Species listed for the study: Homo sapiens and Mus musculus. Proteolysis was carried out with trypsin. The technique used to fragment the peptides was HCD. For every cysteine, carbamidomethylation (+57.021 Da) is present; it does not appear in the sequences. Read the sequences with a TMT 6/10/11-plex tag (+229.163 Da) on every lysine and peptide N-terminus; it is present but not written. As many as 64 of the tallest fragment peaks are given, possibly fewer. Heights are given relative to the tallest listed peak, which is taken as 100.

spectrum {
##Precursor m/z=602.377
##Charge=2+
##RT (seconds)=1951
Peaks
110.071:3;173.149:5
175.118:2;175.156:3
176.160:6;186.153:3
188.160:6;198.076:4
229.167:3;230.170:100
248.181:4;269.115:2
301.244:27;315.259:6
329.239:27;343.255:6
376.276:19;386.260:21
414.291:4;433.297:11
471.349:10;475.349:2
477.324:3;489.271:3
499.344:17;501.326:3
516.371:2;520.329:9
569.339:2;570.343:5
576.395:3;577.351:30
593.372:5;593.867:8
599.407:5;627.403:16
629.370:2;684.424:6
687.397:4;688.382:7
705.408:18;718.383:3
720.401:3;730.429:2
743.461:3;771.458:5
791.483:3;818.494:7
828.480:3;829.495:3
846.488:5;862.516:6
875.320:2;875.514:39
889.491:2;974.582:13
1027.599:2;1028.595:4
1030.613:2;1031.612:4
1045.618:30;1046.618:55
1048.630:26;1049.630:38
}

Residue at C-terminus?
Lysine [K].

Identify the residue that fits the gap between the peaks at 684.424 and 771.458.
The residue mass of serine (S) is 87.032, which matches the gap of 87.034.

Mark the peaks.
376.276 → y1 +K
433.297 → y2 +G
520.329 → y3 +S
577.351 → y4 +G
705.408 → y5 +Q
818.494 → y6 +L
875.514 → y7 +G
329.239 → b1 +V
386.260 → b2 +G
499.344 → b3 +L
627.403 → b4 +Q
684.424 → b5 +G
771.458 → b6 +S
828.480 → b7 +G
687.397 → y5-H2O
688.382 → y5-NH3
301.244 → a1
471.349 → a3
599.407 → a4
743.461 → a6
593.372 → p-H2O++
593.867 → p-NH3++
230.170 → whole tag

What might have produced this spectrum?
1. VGLQGSGK	99%

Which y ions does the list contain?
y1, y2, y3, y4, y5, y6 and y7.

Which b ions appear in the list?
b1, b2, b3, b4, b5, b6 and b7.

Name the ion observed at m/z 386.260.
m/z 386.260 is assigned as b2, that is, the first 2 residues (VG), charge 1+.